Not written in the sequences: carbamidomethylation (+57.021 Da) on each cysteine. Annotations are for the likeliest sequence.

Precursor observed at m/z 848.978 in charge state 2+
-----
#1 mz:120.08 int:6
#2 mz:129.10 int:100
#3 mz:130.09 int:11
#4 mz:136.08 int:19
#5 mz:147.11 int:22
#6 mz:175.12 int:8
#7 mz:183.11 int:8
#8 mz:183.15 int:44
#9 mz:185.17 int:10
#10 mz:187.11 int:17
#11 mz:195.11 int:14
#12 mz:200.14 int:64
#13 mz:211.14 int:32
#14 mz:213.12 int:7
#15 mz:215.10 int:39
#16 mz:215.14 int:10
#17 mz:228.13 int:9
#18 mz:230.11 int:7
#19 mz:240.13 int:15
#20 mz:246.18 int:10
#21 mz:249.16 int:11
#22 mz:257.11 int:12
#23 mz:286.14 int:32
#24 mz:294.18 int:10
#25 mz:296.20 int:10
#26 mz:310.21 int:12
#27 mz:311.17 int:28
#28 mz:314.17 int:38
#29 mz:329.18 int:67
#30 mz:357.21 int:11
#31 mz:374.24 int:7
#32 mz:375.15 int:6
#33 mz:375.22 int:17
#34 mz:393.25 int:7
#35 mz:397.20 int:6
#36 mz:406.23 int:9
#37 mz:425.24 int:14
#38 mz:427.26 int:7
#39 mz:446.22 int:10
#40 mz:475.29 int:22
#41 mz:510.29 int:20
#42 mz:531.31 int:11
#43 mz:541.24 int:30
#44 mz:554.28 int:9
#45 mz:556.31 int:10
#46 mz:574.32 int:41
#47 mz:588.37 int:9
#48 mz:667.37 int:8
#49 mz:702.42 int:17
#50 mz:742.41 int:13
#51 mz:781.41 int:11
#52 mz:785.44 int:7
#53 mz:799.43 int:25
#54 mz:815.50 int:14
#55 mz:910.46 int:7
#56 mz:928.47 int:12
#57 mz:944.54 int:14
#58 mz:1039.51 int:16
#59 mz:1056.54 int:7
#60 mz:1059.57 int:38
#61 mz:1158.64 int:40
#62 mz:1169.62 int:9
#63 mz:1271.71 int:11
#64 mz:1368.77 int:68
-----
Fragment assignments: 147.11 [y1], 246.18 [y2], 374.24 [y3], 475.29 [y4], 588.37 [y5], 702.42 [y6], 815.50 [y7], 944.54 [y8], 1059.57 [y9], 1158.64 [y10], 1368.77 [y12], 200.14 [b2], 329.18 [b3], 129.10 [y1-H2O], 130.09 [y1-NH3], 357.21 [y3-NH3], 183.11 [b2-NH3], 311.17 [b3-H2O], 310.21 [PIV internal], 425.24 [PIVD internal], 554.28 [PIVDE internal], 667.37 [PIVDEL internal]
Best hit: AKEPIVDELNLTQVK
Certainty: 99%
Competing matches: none found
Calculated monoisotopic mass: 1695.9407 Da
Backbone bonds with an ion: 12 of 14
Species: Spodoptera frugiperda
Precursor neutral mass: 1695.941 Da
Stretches of unproven order: A1-K2, P4-I5

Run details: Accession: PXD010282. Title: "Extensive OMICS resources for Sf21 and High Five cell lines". Species listed for the study: Spodoptera frugiperda and Trichoplusia ni. Digestion enzyme: trypsin. Where isotope peaks gave a fragment's charge, it was converted to its singly charged m/z.